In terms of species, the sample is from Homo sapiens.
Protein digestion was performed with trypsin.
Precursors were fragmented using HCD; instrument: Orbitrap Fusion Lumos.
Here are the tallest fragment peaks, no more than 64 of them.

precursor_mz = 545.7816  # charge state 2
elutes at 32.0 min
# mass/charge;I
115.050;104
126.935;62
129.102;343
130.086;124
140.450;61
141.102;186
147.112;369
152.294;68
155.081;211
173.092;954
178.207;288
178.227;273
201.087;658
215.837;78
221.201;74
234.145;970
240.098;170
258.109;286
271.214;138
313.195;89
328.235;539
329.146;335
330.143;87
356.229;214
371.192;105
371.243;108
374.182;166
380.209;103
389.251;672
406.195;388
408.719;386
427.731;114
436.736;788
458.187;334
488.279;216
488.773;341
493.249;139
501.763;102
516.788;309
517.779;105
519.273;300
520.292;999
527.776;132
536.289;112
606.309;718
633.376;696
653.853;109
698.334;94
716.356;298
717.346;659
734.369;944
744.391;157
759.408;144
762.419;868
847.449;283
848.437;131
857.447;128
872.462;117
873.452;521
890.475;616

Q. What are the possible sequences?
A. AEQEIMK[GG]K
Estimated probability: 99%

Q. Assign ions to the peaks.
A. y1 +K 147.112, y2 +K[GG] 389.251, y3 +M 520.292, y4 +I 633.376, y5 +E 762.419, y6 +Q 890.475, b2 +AE 201.087, b3 +Q 329.146, b4 +E 458.187, y1-H2O 129.102, y1-NH3 130.086, y2-H2O 371.243, y6-H2O 872.462, y6-NH3 873.452, y6-H2O++ 436.736, a2 173.092, int. EQ-H2O 240.098, int. EQ 258.109, int. QEI 371.192

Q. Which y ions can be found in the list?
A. y1, y2, y3, y4, y5 and y6.

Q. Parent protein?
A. Insulin-like growth factor 2 mRNA-binding protein 1 (IGF2BP1, Q9NZI8), residues 339 to 346.

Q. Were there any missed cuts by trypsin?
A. No missed sites.